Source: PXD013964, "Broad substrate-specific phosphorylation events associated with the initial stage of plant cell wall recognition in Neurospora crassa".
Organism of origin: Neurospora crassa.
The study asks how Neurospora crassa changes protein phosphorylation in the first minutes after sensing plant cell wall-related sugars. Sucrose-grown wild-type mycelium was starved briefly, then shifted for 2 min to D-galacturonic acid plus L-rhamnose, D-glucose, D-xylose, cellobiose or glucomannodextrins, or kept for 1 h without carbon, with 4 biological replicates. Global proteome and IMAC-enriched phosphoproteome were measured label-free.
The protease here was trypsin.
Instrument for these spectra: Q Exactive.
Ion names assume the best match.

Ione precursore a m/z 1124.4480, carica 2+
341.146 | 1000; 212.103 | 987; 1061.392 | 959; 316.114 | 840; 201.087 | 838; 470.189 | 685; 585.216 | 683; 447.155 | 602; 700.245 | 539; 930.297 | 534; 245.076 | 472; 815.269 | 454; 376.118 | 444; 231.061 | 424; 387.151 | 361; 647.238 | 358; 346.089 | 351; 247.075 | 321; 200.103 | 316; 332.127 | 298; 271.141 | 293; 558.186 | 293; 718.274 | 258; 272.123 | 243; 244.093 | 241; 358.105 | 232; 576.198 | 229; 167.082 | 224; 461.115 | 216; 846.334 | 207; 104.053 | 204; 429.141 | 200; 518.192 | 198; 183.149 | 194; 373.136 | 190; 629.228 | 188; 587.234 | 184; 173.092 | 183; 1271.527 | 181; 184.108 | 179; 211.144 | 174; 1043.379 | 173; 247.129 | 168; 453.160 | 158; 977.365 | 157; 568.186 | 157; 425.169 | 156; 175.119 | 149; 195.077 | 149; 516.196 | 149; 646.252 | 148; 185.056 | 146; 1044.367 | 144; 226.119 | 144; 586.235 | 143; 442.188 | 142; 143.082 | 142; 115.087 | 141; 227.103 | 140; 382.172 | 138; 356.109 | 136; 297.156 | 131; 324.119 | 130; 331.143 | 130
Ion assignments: 247.129 = y2+ | 1061.392 = y9+ | 1271.527 = y11+ | 201.087 = b2+ | 332.127 = b3+ | 447.155 = b4+ | 576.198 = b5+ | 647.238 = b6+ | 718.274 = b7+ | 846.334 = b8+ | 977.365 = b9+ | 1043.379 = y9-H2O+ | 1044.367 = y9-NH3+ | 429.141 = b4-H2O+ | 558.186 = b5-H2O+ | 629.228 = b6-H2O+ | 173.092 = a2+ | 271.141 = int. AAQ | 272.123 = int. EAA | 316.114 = int. DEA | 331.143 = int. AQM | 341.146 = int. PNE | 346.089 = int. DDD | 358.105 = int. EMD-H2O | 373.136 = int. NEE | 376.118 = int. EMD | 387.151 = int. DEAA | 461.115 = int. DDDD | 470.189 = int. PNEE | 585.216 = int. PNEED | 700.245 = int. PNEEDD | 104.053 = immonium M
Likeliest peptide: AEMDEAAQMPLPNEEDDDDL
Match probability: 99%
PTMs: none
Calculated monoisotopic mass: 2246.8831 Da
Precursor error: -0.7 ppm
Share of listed intensity explained: 61%
Cleavages seen: 10 of 19
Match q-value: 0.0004
Species: Neurospora crassa